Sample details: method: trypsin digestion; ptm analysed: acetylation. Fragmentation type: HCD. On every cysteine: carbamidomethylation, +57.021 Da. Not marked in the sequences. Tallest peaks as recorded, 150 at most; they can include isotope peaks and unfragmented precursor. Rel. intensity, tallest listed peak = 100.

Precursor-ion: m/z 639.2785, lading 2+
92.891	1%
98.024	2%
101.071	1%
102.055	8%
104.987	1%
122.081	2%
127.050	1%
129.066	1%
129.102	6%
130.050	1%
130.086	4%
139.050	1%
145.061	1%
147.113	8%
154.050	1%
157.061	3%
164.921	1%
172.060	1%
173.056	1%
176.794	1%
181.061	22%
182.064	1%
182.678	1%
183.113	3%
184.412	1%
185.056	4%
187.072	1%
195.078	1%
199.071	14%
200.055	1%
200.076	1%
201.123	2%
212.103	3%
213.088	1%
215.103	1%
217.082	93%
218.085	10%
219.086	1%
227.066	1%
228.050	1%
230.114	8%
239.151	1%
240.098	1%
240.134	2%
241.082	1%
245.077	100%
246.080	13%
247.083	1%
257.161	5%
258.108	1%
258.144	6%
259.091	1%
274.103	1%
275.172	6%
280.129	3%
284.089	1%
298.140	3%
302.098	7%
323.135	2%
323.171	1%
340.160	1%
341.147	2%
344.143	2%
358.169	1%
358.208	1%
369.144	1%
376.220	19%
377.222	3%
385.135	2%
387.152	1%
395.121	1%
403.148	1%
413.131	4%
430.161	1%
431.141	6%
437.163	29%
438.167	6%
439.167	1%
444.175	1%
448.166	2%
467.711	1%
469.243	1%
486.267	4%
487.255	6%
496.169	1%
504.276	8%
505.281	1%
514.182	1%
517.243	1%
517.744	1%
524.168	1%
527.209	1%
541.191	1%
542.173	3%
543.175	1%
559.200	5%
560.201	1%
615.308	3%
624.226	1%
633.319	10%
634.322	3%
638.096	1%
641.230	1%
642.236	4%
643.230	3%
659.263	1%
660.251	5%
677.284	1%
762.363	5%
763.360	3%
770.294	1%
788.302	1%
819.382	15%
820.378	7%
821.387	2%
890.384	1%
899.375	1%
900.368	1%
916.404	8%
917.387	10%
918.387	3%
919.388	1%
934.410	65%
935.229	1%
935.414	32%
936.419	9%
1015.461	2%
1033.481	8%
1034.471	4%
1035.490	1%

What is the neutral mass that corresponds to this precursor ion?
Take the m/z, subtract 1.00728, multiply what remains by 2, and you get 1276.542 Da.

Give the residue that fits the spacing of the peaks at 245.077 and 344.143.
The gap comes to 99.066. The residue that fits is valine (V), residue mass 99.068.

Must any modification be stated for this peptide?
No, nothing to report.

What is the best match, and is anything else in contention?
* DEVDGEEQTQK, probability 99%

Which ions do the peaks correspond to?
imm. Q 101.07, imm. E 102.06, y1-H2O 129.10, y1-NH3 130.09, internal-DG-CO 145.06, y1 147.11, internal-DG 173.06, internal-GE 187.07, internal-QT-H2O 212.10, internal-VD 215.10, a2 217.08, a2 isotope 218.09, a2 2nd isotope 219.09, b2-H2O 227.07, internal-QT 230.11, internal-EQ-H2O 240.10, internal-EE-H2O 241.08, b2 245.08, b2 isotope 246.08, b2 2nd isotope 247.08, y2-H2O 257.16, internal-EQ 258.11, y2-NH3 258.14, internal-EE 259.09, y2 275.17, internal-DGE-H2O 284.09, internal-DGE 302.10, b3 344.14, y3-H2O 358.21, y3 376.22, y3 isotope 377.22, internal-EEQ 387.15, internal-DGEE 431.14, internal-GEEQ 444.18, y8++ 467.71, y4-H2O 486.27, y4-NH3 487.26, y4 504.28, y4 isotope 505.28, y9++ 517.24, y9++ isotope 517.74, y5-H2O 615.31, y5 633.32, y5 isotope 634.32, y6 762.36, y6 isotope 763.36, y7 819.38, y8-H2O 916.40, y8-NH3 917.39, y8-NH3 isotope 918.39, y8-NH3 2nd isotope 919.39, y8 934.41, y8 isotope 935.41, y8 2nd isotope 936.42, y9-H2O 1015.46, y9 1033.48

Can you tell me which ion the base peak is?
mz=245.077; ion=b2; description=the first 2 residues (DE), charge 1+

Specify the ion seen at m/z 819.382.
What appears at m/z 819.382 is y7, namely the last 7 residues (GEEQTQK), charge 1+.

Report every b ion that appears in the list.
b2 and b3.

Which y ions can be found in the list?
y1, y2, y3, y4, y5, y6, y7, y8 and y9.